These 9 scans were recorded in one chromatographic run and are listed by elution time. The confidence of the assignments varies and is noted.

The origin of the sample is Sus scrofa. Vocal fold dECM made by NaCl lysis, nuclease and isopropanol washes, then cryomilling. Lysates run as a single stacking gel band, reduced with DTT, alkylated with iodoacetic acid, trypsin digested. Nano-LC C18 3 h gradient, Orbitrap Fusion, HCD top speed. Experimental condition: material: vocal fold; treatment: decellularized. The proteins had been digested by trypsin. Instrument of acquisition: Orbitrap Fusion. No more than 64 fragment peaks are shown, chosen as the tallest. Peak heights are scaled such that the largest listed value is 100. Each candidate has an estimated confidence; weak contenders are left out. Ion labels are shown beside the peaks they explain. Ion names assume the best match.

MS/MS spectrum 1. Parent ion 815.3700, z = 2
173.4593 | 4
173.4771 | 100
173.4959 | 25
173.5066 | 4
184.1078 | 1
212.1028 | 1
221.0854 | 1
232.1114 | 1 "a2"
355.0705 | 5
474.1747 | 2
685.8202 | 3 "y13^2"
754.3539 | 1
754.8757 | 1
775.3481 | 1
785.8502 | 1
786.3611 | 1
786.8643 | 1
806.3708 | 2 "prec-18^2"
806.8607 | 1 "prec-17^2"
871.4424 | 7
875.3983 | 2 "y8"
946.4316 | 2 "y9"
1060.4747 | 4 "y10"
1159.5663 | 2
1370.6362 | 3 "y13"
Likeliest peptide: QMPNVNASWDGEGPK
Estimated probability: 90%

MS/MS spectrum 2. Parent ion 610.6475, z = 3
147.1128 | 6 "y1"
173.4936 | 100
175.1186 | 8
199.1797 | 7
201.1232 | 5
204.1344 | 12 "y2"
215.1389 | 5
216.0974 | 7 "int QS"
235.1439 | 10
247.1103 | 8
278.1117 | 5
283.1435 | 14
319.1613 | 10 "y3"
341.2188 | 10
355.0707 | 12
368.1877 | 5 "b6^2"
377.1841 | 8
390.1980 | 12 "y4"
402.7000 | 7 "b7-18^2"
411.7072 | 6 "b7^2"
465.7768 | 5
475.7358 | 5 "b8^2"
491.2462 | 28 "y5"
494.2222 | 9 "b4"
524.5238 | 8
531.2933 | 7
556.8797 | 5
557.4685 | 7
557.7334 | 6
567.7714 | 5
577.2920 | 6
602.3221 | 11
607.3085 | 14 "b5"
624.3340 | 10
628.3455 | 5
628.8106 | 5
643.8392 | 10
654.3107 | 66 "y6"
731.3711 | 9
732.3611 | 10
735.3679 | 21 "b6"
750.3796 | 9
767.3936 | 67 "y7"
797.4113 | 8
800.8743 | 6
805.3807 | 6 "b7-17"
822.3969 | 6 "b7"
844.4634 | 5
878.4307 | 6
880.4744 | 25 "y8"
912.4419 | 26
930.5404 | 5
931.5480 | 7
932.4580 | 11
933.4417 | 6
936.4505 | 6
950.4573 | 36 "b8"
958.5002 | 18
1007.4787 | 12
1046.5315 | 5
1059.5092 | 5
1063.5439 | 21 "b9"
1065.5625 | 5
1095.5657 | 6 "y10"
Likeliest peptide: KSYDLQSQILYTADGK
Estimated probability: 99%

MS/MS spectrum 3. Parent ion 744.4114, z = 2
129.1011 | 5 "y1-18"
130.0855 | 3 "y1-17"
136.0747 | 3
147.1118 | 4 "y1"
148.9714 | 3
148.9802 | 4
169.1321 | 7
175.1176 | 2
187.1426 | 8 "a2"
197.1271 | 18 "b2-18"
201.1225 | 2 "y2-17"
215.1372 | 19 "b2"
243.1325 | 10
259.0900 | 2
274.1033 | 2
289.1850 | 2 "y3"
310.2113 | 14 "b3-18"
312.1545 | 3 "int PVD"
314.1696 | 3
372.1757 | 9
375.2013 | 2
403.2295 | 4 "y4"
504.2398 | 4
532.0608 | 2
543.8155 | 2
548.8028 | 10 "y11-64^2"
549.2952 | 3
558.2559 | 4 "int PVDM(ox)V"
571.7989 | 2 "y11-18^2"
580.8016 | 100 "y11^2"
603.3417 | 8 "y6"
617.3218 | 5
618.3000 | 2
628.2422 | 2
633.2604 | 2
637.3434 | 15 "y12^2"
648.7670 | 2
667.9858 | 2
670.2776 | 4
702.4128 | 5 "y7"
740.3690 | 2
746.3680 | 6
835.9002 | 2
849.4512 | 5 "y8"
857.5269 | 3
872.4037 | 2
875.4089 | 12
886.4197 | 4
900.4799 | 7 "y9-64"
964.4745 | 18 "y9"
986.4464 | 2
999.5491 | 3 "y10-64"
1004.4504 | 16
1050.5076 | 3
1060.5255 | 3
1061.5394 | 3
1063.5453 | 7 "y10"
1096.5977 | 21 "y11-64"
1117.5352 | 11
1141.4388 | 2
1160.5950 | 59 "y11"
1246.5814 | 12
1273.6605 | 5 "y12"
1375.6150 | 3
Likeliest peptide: ITIPVDM(ox)VSINAAK
Estimated probability: 99%
Looks chimeric with: IEELEEEIEAER (2+, m/z 744.86): y1 175.1176, b2 243.1325, b3 372.1757, y4 504.2398, y5 617.3218, y6 746.3680, y7 875.4089, y8 1004.4504, y9 1117.5352, y10 1246.5814, y11 1375.6150

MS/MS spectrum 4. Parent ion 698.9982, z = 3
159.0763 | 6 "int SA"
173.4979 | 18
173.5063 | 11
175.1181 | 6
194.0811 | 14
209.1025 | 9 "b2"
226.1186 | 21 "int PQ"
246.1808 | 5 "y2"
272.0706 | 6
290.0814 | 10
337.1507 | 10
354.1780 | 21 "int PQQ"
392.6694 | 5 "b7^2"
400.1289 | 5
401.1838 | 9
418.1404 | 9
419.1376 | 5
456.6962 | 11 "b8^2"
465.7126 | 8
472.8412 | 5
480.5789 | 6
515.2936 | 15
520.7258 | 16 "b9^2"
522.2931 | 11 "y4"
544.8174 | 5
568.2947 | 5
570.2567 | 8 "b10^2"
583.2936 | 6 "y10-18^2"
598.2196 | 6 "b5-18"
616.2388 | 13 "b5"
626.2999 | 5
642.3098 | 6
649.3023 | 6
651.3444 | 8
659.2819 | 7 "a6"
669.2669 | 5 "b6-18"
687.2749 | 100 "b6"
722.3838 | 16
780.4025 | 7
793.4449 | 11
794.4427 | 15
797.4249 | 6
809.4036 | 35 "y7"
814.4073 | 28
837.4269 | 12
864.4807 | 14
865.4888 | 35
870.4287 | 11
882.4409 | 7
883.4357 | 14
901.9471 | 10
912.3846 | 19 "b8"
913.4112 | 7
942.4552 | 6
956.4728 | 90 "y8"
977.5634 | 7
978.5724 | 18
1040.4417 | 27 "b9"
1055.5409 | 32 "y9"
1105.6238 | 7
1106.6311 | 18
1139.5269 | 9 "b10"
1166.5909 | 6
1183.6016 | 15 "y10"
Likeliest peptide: AHYEDAPQQVFSAEFEVK
Estimated probability: 99%

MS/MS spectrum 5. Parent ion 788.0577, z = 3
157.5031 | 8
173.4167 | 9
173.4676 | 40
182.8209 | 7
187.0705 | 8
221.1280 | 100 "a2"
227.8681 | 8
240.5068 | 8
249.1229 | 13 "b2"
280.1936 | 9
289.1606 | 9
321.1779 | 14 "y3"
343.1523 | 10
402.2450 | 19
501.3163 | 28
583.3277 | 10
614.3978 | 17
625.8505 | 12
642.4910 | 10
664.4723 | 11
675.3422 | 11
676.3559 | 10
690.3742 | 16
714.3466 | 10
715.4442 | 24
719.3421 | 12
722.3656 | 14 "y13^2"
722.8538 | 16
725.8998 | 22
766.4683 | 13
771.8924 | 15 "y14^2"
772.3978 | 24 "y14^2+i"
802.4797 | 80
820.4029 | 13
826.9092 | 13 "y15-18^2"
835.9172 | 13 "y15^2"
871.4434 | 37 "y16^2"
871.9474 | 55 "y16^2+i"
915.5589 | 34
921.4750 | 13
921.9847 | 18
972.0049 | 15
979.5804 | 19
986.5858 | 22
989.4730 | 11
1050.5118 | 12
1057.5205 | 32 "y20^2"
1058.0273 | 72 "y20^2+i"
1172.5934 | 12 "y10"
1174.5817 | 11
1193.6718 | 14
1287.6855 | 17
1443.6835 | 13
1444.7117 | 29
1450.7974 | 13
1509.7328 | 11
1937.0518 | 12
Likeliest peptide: TFGDTVAQVGDVLHLEC(cm)VVSSK
Estimated probability: 90%

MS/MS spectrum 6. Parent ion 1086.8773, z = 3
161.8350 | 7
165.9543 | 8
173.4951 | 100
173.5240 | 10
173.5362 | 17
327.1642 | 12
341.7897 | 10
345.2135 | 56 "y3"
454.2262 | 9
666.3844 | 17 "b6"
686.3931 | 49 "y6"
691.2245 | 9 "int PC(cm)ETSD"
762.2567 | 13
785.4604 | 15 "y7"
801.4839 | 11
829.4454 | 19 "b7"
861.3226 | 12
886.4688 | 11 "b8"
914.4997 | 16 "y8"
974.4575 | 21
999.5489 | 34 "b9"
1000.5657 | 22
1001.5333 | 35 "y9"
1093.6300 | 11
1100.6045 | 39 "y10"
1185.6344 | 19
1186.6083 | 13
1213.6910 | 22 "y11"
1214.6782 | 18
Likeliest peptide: VLPENIYGIGEPC(cm)ETSDAVLVSEVPLMPTK
Estimated probability: 90%

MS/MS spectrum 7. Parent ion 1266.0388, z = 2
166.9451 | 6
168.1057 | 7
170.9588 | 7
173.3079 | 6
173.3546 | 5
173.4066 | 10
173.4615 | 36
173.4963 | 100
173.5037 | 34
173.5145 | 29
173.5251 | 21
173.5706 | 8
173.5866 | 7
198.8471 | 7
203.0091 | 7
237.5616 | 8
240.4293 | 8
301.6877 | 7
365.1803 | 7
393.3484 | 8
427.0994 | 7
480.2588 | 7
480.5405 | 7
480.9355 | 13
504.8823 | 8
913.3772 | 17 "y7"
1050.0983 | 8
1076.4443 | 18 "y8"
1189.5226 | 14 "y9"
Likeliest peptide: SLDDSC(cm)SQLTSFLYSFC(cm)QQSR
Estimated probability: 60%

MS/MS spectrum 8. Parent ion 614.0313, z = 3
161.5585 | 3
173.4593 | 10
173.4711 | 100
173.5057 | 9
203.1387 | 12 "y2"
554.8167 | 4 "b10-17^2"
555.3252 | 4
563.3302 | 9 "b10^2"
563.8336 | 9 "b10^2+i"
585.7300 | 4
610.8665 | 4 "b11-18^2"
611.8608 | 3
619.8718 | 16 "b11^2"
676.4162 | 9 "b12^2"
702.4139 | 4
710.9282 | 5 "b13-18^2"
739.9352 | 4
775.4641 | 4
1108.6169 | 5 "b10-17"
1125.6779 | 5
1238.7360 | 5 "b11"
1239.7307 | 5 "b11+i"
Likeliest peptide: QAVITKELIEIISGAAAL
Estimated probability: 60%

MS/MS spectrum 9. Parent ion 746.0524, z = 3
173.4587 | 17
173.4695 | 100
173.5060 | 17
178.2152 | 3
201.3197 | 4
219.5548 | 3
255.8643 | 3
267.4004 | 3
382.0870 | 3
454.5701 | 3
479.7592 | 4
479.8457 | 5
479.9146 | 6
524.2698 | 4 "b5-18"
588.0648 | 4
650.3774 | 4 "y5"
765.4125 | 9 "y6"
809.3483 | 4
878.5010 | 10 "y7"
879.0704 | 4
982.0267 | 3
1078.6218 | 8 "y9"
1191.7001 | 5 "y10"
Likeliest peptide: ELEAVC(cm)QDVLSLLDNYLIK
Estimated probability: 90%